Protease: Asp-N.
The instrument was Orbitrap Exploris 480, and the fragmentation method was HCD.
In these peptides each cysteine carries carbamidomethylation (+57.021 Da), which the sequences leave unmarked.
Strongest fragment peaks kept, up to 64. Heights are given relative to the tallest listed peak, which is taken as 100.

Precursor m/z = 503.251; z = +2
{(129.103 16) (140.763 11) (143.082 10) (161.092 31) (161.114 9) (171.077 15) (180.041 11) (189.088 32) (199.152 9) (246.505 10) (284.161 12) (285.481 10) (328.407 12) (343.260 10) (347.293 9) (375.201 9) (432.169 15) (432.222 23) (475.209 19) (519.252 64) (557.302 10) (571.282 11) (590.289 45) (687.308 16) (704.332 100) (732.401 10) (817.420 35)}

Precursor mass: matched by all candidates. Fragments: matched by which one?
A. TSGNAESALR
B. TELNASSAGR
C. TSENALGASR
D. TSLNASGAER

Candidate D.

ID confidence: 0.99
Annotation:
a2+	161.092
b2-H2O+	171.077
b2+	189.088
b3-H2O+	284.161
y3+	375.201
y4+	432.222
y5+	519.252
y6+	590.289
y7-NH3+	687.308
y7+	704.332
y8+	817.420